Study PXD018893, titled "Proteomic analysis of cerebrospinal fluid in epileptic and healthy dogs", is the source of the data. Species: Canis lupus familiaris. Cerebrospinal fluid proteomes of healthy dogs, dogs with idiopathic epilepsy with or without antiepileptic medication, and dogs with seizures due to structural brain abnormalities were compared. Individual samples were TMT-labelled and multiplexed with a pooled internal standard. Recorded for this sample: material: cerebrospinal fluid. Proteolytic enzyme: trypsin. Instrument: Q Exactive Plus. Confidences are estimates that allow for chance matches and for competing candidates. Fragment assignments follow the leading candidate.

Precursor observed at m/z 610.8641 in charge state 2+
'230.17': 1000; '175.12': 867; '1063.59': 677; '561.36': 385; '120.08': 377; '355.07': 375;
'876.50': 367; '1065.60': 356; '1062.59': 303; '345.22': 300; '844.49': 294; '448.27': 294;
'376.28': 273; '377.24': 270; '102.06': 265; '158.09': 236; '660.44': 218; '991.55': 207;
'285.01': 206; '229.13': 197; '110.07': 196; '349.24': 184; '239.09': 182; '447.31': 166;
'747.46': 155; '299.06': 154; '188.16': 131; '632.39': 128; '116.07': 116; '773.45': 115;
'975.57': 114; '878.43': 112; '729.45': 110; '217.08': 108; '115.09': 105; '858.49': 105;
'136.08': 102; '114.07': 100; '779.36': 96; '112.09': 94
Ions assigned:
175.12  y1
345.22  y3
773.45  y7
844.49  y8
377.24  b1
448.27  b2
561.36  b3
747.46  b5
876.50  b6
975.57  b7
158.09  y1-NH3
229.13  y2-NH3
729.45  b5-H2O
858.49  b6-H2O
349.24  a1
217.08  internal SE
102.06  imm. E
112.09  imm. R-NH3
120.08  imm. F
230.17  whole tag
Rank 1: (tmt)-FALVSEVAR
Conf.: very strong
Lower-ranked matches: none close
PTMs: a TMT 6/10/11-plex tag on the N-terminus | Monoisotopic mass: 1219.7128 Da | Mass error: +0.7 ppm | Source protein: Alpha-1-B glycoprotein (A1BG, A0A8I3MIF9) | Position in protein: 432-440 | Organism: Canis lupus | Residues whose order the peaks leave open: V4-S5